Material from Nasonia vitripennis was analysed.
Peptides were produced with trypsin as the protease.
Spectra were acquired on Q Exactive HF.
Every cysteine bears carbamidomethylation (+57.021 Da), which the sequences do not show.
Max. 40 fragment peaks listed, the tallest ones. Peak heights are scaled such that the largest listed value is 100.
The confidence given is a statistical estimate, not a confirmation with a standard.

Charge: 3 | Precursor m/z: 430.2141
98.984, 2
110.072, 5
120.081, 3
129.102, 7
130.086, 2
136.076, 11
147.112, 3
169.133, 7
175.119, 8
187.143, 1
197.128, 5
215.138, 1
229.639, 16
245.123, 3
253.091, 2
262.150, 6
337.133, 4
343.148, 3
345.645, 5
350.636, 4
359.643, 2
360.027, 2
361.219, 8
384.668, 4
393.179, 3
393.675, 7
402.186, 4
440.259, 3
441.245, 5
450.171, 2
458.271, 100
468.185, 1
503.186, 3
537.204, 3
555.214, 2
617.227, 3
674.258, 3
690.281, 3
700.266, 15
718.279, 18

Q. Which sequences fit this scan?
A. YSHDNTLPVSR
Confidence in the match: 99%
Runners-up: nothing close

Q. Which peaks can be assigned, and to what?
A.
175.119,y1
262.150,y2
361.219,y3
458.271,y4
229.639,y4++
503.186,b4
617.227,b5
718.279,b6
359.643,b6++
245.123,y2-NH3
440.259,y4-H2O
441.245,y4-NH3
700.266,b6-H2O
350.636,b6-H2O++
690.281,a6
169.133,int PV-CO
187.143,int TL-CO
197.128,int PV
215.138,int TL
253.091,int HD
468.185,int HDNT
110.072,imm. H
136.076,imm. Y

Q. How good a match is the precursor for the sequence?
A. The deviation from the calculated m/z of 430.2142 is -0.2 ppm.

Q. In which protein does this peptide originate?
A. Proteasome subunit alpha type (100118637, A0A7M7GCB5), residues 97 to 107.